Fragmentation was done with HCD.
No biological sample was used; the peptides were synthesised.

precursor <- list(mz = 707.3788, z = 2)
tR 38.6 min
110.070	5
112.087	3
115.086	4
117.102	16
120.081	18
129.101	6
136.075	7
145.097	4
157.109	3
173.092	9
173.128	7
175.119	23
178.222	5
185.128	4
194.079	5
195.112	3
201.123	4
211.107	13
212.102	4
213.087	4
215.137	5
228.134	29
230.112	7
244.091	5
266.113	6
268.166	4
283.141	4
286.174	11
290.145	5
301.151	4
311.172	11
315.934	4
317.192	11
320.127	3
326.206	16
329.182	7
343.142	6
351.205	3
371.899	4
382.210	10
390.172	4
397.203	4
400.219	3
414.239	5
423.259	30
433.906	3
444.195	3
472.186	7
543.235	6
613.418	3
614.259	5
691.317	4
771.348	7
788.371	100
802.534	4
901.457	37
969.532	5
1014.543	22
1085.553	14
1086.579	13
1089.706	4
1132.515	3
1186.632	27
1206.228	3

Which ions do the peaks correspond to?
112.087: imm R-NH3 | 145.097: internal TA-CO | 157.109: y1-H2O | 173.092: internal TA | 175.119: y1 | 185.128: internal AL | 211.107: b2-NH3 | 212.102: internal QT-H2O | 228.134: b2 | 230.112: internal QT | 244.091: internal NE | 268.166: internal TAL-H2O | 283.141: internal QTA-H2O | 286.174: internal TAL | 301.151: internal QTA | 311.172: b3-H2O | 317.192: y3 | 329.182: b3 | 343.142: internal PMN | 382.210: b4-H2O | 400.219: b4 | 472.186: internal PMNE | 614.259: internal PMNEAA | 691.317: y6 | 771.348: y7-NH3 | 788.371: y7 | 901.457: y8 | 1014.543: y9 | 1186.632: y11

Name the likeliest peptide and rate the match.
VQTALLPMNEAAR
Conf.: confident, 99%

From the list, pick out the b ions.
b2, b3 and b4.